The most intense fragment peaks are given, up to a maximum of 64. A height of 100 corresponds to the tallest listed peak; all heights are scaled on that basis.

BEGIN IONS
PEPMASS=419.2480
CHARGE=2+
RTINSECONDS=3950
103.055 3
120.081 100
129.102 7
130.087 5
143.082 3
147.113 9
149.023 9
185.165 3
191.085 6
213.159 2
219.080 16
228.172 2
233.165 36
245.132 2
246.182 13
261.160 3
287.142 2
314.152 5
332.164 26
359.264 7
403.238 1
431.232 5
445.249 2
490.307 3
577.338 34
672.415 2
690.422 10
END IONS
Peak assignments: y(1) +K (147.11) | y(2) +V (246.18) | y(3) +L (359.26) | y(4) +M (490.31) | y(5) +S (577.34) | y(6) +L (690.42) | b(2) +FL (261.16) | y(1)-H2O (129.10) | y(1)-NH3 (130.09) | y(2)-H2O (228.17) | y(6)-H2O (672.42) | a(2) (233.17) | internal LV-CO (185.17) | internal SM-CO (191.09) | internal LV (213.16) | internal SM (219.08) | internal ML (245.13) | internal LSM-H2O (314.15) | internal LSM (332.16) | internal SMLV (431.23) | internal LSML (445.25) | immonium F (120.08)
Putative peptide: FLSMLVK (0.99)
Elemental formula: C40H68N8O9S | Monoisotopic mass: 836.4830 Da | Backbone bonds with an ion: 6 of 6 | Protein match: Phosphatase (CD630_25610, Q182P9) | Location: 156-162 | Organism: Clostridioides difficile | Order not shown by the fragments: none

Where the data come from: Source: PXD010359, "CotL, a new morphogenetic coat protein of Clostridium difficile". The origin of the sample is Clostridioides difficile 630. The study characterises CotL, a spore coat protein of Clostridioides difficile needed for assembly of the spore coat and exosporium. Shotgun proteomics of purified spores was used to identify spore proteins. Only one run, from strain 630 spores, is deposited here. Sample details: strain: 630; material: spores; extract: total spore proteins, urea 8 M. Protein cleavage by trypsin. Instrument used: Q Exactive HF. Fragmentation used: HCD.